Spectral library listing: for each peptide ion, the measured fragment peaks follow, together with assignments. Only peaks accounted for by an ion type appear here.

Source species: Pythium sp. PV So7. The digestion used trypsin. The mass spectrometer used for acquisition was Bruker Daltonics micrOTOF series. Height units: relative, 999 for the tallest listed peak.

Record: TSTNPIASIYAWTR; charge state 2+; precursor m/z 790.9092
1177.637 / 999 <y10>
967.497 / 395 <y8>
896.458 / 371 <y7>
1580.809 / 174 <prec>
1291.685 / 160 <y11>
696.343 / 124 <y5>
1392.703 / 109 <y12>
1080.580 / 97 <y9>
386.167 / 83 <b4-H2O>
809.430 / 82 <y6>
404.174 / 78 <b4>
533.282 / 66 <y4>
1374.714 / 55 <y12-H2O>
462.246 / 54 <y3>
597.295 / 45 <b6-NH3>
685.355 / 42 <b7>
484.200 / 42 <b5-NH3>
668.321 / 42 <b7-NH3>
501.233 / 41 <b5>
614.308 / 37 <b6>
667.333 / 23 <b7-H2O>
867.461 / 16 <b9-H2O>
596.302 / 14 <b6-H2O>
Match confidence: 99%

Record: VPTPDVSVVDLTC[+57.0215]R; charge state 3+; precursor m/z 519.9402
664.307 / 999 <y5>
795.421 / 591 <b8>
696.355 / 362 <b7>
763.374 / 341 <y6>
549.283 / 335 <y4>
436.196 / 325 <y3>
678.343 / 240 <b7-H2O>
777.407 / 202 <b8-H2O>
1009.516 / 103 <b10>
767.425 / 70 <a8>
894.491 / 65 <b9>
609.319 / 59 <b6>
382.197 / 55 <y6++>
510.257 / 48 <b5>
745.364 / 46 <y6-H2O>
862.432 / 45 <y7>
646.304 / 41 <y5-H2O>
681.336 / 24 <y12++>
419.172 / 22 <y3-NH3>
498.251 / 21 <int(PDVSV)>
492.246 / 18 <b5-H2O>
373.186 / 17 <y6-H2O++>
Match confidence: 95%